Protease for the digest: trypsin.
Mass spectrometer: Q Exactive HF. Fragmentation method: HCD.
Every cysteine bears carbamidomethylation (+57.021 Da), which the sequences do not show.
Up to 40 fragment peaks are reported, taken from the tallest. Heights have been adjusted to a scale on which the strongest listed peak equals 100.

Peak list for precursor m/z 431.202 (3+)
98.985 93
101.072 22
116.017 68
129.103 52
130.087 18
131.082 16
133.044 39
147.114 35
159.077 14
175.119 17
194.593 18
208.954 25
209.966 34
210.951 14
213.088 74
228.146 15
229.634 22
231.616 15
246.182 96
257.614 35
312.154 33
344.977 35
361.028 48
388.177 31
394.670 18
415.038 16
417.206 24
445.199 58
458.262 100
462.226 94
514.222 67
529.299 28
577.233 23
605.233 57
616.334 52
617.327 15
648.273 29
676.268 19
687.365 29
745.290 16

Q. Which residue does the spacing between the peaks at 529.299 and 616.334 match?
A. The step is 87.035; serine (S) has residue mass 87.032 and matches it.

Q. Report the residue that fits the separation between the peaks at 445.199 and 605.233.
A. With a residue mass of 160.031, cysteine (C) with carbamidomethylation matches the gap of 160.034.

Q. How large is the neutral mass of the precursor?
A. The m/z less the proton mass (1.00728), all multiplied by 3, is 1290.584 Da.

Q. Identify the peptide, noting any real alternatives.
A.
* RACGCASAPDVK, confident, 99%

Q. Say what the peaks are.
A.
147.11  y1
246.18  y2
458.26  y4
229.63  y4(2+)
529.30  y5
616.33  y6
687.37  y7
228.15  b2
388.18  b3
194.59  b3(2+)
445.20  b4
605.23  b5
676.27  b6
129.10  y1-H2O
130.09  y1-NH3
745.29  b7-H2O
417.21  a4
577.23  a5
648.27  a6
312.15  internal-PDV
133.04  C(cam) immonium

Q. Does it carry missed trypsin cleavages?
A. Yes, 1; the enzyme did not cut after R1.